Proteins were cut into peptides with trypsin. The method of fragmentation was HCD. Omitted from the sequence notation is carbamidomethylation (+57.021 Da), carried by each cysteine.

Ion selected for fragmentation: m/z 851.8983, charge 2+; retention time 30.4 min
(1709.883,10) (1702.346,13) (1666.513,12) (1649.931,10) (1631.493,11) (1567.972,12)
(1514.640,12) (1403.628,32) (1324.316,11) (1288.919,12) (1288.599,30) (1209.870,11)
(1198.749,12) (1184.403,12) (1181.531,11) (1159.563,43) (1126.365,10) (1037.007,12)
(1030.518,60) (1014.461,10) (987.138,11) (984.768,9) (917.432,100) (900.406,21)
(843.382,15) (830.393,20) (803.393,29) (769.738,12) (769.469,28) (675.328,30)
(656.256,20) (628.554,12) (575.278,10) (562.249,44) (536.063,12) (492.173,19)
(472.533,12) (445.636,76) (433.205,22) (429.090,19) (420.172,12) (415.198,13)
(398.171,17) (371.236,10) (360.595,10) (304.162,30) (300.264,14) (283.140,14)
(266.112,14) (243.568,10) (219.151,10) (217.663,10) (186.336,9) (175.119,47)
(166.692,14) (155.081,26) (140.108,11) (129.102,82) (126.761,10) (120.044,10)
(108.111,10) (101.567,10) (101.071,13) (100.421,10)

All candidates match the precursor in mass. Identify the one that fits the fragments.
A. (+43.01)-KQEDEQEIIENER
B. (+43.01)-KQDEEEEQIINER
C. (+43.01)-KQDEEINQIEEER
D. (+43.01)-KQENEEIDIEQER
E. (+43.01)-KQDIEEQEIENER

Chosen: C ((+43.01)-KQDEEINQIEEER). b and y ions matched in the spectrum: 5 for A, 7 for B, 13 for C, 3 for D and 6 for E.

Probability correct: 99%
Explained peaks: 175.119 -> y1, 304.162 -> y2, 433.205 -> y3, 562.249 -> y4, 675.328 -> y5, 803.393 -> y6, 917.432 -> y7, 1030.518 -> y8, 1159.563 -> y9, 1288.599 -> y10, 1403.628 -> y11, 415.198 -> b3, 900.406 -> b7, 283.140 -> b2-NH3, 398.171 -> b3-NH3, 656.256 -> b5-NH3, 843.382 -> p-NH3++, 101.071 -> imm Q